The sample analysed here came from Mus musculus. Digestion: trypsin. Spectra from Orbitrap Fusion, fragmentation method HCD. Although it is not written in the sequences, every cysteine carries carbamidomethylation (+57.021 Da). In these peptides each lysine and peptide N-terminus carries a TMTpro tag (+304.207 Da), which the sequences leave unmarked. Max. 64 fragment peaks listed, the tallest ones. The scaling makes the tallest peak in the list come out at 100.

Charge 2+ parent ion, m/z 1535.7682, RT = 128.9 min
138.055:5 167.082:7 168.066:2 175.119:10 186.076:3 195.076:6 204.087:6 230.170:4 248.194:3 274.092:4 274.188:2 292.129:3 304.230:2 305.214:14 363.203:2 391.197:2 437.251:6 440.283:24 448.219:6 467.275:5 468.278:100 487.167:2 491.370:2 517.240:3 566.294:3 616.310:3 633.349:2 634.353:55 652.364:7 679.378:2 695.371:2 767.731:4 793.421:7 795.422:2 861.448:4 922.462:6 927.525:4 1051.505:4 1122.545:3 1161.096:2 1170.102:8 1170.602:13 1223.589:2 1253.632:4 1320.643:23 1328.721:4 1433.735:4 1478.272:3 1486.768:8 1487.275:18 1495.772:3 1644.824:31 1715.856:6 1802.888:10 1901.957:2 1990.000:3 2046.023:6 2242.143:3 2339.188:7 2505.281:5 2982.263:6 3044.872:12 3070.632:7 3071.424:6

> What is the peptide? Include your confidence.
YPS[Phospho]PPVGSVSAPNLPTAEENLEYVR (99%)

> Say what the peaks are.
175.119 y1, 274.188 y2, 305.214 whole tag, 437.251 y3, 440.283 a1, 468.278 b1, 566.294 y4, 634.353 b3-H3PO4, 679.378 y5, 793.421 y6, 922.462 y7, 927.525 b6-H3PO4, 1051.505 y8, 1122.545 y9, 1161.096 y22-H2O(2+), 1170.102 y22(2+), 1170.602 y22(2+) isotope, 1223.589 y10, 1320.643 y11, 1328.721 b11-H3PO4, 1433.735 y12, 1486.768 precursor-H3PO4(2+), 1487.275 precursor-H3PO4(2+) isotope, 1644.824 y14, 1715.856 y15, 1802.888 y16, 1901.957 y17, 2046.023 y19, 2242.143 y21, 2339.188 y22, 2505.281 y24-H3PO4

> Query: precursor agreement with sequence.
Theory gives m/z 1535.7583; the error is then +6.4 ppm.

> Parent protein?
Crk-like protein (Crkl, P47941), residues 105 to 129.

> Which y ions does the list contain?
y1, y2, y3, y4, y5, y6, y7, y8, y9, y10, y11, y12, y14, y15, y16, y17, y19, y21 and y22.

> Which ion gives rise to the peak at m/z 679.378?
The peak at m/z 679.378 comes from y5, that is, the last 5 residues (LEYVR), charge 1+.